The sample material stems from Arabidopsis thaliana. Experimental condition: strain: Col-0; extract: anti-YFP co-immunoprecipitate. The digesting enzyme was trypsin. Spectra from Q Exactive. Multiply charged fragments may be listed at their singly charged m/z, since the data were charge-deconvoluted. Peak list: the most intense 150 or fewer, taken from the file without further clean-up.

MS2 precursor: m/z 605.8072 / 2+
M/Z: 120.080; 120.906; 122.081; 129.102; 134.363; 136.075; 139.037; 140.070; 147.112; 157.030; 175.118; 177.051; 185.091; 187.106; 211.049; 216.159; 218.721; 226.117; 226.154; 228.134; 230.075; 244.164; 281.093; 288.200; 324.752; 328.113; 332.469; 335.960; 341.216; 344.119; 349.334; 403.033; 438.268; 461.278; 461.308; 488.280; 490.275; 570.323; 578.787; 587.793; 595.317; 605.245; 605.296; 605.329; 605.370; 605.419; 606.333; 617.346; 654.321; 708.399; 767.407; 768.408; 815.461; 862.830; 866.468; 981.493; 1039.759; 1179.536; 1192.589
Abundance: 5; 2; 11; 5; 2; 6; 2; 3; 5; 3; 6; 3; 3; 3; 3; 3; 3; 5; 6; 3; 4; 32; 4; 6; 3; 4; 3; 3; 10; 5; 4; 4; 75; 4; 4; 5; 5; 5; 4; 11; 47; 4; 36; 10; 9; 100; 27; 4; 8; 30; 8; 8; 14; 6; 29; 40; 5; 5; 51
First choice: QTDGTLSGYIR
Chance of being right: 0.99
Precursor mass error: +0.7 ppm
Matched intensity: 24%
Bond coverage: 6 of 10
Protein: Coatomer subunit beta-2 (At4g31490, Q9SV20)
Species: Arabidopsis thaliana
Residues the ladder does not order: Q1-T2, G4-T5, S7-Y9
Interpreted peaks: 595.317 = y5, 981.493 = y9, 708.399 = y6, 866.468 = y8, 136.075 = imm Y, 288.200 = y2, 175.118 = y1, 490.275 = y4-H2O, 328.113 = b3-NH3